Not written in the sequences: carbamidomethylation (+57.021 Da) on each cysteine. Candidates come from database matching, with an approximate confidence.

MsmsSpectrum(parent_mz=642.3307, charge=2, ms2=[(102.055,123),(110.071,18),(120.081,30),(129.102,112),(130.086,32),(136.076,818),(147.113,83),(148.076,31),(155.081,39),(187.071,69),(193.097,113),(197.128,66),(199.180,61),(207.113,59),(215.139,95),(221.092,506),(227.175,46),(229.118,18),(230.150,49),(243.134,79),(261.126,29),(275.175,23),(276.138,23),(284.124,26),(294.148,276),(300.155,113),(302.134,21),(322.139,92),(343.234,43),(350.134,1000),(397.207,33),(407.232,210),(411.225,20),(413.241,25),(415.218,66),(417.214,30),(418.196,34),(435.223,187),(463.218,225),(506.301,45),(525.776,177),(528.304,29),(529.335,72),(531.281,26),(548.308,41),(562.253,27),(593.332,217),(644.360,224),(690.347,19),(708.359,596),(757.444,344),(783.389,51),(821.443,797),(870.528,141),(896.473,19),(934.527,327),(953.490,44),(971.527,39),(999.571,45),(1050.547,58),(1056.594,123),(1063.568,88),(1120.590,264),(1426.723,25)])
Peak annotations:
y1 +K	147.113
y2 +M(ox)	294.148
y3 +I	407.232
y4 +V	506.301
y5 +S	593.332
y6 +D	708.359
y7 +I	821.443
y7(2+)	411.225
y8 +I	934.527
y9 +E	1063.568
y10 +G	1120.590
b2 +YG	221.092
b3 +E	350.134
b4 +I	463.218
y1-H2O	129.102
y1-NH3	130.086
y2-CH4SO	230.150
y2-H2O	276.138
y3-CH4SO	343.234
y5-CH4SO	529.335
y6-CH4SO	644.360
y6-H2O	690.347
y7-CH4SO	757.444
y8-CH4SO	870.528
y9-CH4SO	999.571
y10-CH4SO	1056.594
a2	193.097
a3	322.139
a4	435.223
GE internal	187.071
II-CO internal	199.180
EI-CO internal	215.139
II internal	227.175
ID internal	229.118
EI internal	243.134
IM(ox) internal	261.126
DSV-H2O internal	284.124
GEI internal	300.155
DSV internal	302.134
GEII internal	413.241
IDSV internal	415.218
immonium E	102.055
immonium Y	136.076
Best hit: YGEIIDSVIM(ox)K
How sure: 99%
Lower-ranked matches: none
Mods: oxidation on M10; Theoretical neutral mass: 1282.6479 Da; Share of listed intensity explained: 90%; Bond coverage: 10 of 10; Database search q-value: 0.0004; Order not fixed by the main ion series: none

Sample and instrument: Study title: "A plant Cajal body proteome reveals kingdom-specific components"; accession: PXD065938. Origin (species): Nicotiana benthamiana. Conditions of this sample: material: leaf nuclear fractions and isolated Cajal bodies; extract: fluorescence-activated sorted nuclei and particles, crosslink reversed; method: label-free, Orbitrap Exploris 480, top20 HCD; pooled peak list. Proteins were subjected to digestion with trypsin. The software merged each recognised isotope cluster into one peak at charge 1.